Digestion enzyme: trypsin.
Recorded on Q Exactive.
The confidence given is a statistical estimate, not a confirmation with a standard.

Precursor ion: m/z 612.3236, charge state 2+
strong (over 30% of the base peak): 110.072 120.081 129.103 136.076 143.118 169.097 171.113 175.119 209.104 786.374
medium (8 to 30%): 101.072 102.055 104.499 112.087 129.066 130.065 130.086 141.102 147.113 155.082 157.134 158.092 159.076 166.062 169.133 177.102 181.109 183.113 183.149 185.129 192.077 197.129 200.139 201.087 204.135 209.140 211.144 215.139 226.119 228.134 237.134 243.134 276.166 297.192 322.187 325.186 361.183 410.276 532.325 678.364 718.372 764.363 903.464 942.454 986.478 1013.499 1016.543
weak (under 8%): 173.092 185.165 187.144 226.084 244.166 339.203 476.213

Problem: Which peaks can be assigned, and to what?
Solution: 175.12 [y1], 361.18 [y3], 476.21 [y4], 786.37 [y7], 942.45 [y9], 1013.50 [y10], 211.14 [b2], 339.20 [b4], 158.09 [y1-NH3], 903.46 [b10-NH3], 183.15 [a2], 102.06 [imm E], 112.09 [imm R-NH3]

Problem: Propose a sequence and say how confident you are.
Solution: LPAGVPVNDGER [99%]

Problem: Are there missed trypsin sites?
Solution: Zero missed sites.